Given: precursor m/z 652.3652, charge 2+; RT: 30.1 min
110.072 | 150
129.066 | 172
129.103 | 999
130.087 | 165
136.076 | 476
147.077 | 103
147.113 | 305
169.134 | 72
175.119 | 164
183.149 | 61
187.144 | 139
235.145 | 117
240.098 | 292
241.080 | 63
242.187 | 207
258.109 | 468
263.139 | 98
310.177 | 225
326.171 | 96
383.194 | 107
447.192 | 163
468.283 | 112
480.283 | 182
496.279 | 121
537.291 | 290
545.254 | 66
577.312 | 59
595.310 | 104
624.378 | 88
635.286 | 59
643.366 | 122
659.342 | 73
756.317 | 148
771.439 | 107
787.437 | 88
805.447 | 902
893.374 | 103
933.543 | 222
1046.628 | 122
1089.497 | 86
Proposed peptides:
  EQLKPIDGLYK - firm
Chemical formula: C60H98N14O18 | Precursor mass error: -1.9 ppm | Explained intensity: 69% | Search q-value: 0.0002 | Measured neutral mass: 1302.716 Da
Matched peaks: y1 +K at 147.113; y2 +Y at 310.177; y4 +GL at 480.283; y5 +D at 595.310; y7 +PI at 805.447; y8 +K at 933.543; y9 +L at 1046.628; b2 +EQ at 258.109; y1-H2O at 129.103; y1-NH3 at 130.087; y7-H2O at 787.437; b2-H2O at 240.098; b2-NH3 at 241.080; prec-H2O^2+ at 643.366; internal LK at 242.187; internal PID at 326.171; internal PIDG at 383.194; internal PIDGL at 496.279; internal PIDGLY at 659.342; Imm-Y at 136.076

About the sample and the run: Digestion of the proteins employed trypsin. How were the ions fragmented? By HCD.